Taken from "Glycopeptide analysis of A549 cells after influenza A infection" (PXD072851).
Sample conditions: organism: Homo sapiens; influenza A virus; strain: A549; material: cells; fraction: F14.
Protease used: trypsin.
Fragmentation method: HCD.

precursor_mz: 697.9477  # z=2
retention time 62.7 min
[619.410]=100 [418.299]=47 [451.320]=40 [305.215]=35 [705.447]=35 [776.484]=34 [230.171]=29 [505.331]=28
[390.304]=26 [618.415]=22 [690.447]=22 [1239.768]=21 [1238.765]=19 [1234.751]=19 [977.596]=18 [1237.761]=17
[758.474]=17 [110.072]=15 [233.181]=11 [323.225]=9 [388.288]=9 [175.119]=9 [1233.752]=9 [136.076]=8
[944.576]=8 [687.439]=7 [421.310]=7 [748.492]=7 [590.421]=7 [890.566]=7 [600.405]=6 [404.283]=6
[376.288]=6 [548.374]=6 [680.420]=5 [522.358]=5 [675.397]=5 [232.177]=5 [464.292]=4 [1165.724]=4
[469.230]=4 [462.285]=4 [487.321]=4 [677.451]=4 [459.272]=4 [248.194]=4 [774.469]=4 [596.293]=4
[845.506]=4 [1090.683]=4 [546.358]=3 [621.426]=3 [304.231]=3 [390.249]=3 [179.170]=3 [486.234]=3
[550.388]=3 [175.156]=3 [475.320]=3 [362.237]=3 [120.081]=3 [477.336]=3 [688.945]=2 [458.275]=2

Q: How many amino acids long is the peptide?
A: It contains 8 residues.

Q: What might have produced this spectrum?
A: [+304.2071]-ISLSAPAK[+304.2071]
Conf.: high, 99%

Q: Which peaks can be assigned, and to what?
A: 619.410 is y3+, 418.299 is b1+, 451.320 is y1+, 305.215 is tag ion, 705.447 is b4+, 776.484 is b5+, 505.331 is b2+, 390.304 is a1+, 618.415 is b3+, 690.447 is y4+, 977.596 is y7+, 758.474 is b5-H2O+, 944.576 is b7+, 687.439 is b4-H2O+, 748.492 is a5+, 590.421 is a3+, 890.566 is y6+, 600.405 is b3-H2O+, 522.358 is y2+, 487.321 is b2-H2O+, 677.451 is a4+, 477.336 is a2+, 688.945 is precursor-H2O++